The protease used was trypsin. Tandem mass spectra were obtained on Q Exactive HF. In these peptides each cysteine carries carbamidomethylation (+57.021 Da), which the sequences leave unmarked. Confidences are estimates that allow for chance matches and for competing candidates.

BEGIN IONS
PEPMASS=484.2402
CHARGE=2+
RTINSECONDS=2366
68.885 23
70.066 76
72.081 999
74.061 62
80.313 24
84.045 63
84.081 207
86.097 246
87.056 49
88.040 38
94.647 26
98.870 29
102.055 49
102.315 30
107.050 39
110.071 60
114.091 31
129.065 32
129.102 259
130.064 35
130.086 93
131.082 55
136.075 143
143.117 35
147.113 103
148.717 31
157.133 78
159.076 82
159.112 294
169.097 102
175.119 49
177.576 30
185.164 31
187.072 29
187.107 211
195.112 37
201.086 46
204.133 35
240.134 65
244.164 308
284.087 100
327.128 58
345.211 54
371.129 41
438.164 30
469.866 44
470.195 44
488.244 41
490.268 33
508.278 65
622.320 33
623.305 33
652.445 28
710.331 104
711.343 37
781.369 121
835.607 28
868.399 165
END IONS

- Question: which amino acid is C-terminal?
  The residue is lysine (K).

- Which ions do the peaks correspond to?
  m/z 70.066: imm(P)
m/z 72.081: imm(V)
m/z 74.061: imm(T)
m/z 84.081: imm(K-NH3)
m/z 88.040: imm(D)
m/z 129.102: y1-H2O
m/z 130.086: y1-NH3
m/z 131.082: int. SA-CO
m/z 136.075: imm(Y)
m/z 147.113: y1
m/z 159.076: int. SA
m/z 159.112: a2
m/z 169.097: b2-H2O
m/z 187.107: b2
m/z 240.134: b3-H2O
m/z 244.164: y2
m/z 345.211: y3
m/z 490.268: y4-H2O
m/z 508.278: y4
m/z 623.305: y5
m/z 710.331: y6
m/z 781.369: y7
m/z 868.399: y8

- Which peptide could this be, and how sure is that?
  VSASDYTPK - near certain

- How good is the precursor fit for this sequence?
  Computed m/z 484.2402, giving 0.0 ppm error.

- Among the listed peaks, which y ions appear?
  y1, y2, y3, y4, y5, y6, y7 and y8.

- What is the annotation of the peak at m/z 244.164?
  The ion observed at m/z 244.164 is y2. It represents the last 2 residues (PK), charge 1+.